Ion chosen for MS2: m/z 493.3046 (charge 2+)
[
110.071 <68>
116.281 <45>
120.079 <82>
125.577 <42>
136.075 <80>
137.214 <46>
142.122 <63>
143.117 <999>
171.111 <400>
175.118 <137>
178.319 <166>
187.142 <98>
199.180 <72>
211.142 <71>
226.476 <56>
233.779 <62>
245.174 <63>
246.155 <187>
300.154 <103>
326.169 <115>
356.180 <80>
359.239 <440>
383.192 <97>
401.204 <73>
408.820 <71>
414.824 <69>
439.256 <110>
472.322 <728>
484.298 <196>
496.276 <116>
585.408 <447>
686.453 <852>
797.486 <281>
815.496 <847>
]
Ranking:
1. GLETLLIAR [0.99]
Mods: none | Calculated monoisotopic mass: 984.5968 Da | Precursor mass error: -2.2 ppm | Bond coverage: 7 of 8 | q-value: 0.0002 | Cleavage: one end was not made by the enzyme
Matched peaks: 175.118 -> y1, 246.155 -> y2, 359.239 -> y3, 472.322 -> y4, 585.408 -> y5, 686.453 -> y6, 815.496 -> y7, 171.111 -> b2, 300.154 -> b3, 401.204 -> b4, 797.486 -> y7-H2O, 383.192 -> b4-H2O, 496.276 -> b5-H2O, 143.117 -> a2, 484.298 -> parent-H2O²⁺

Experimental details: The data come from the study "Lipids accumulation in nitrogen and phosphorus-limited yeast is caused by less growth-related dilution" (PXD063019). Species listed for the study: Yarrowia lipolytica and Rhodotorula toruloides. Enzyme used for proteolysis: trypsin. Peptides were fragmented with HCD.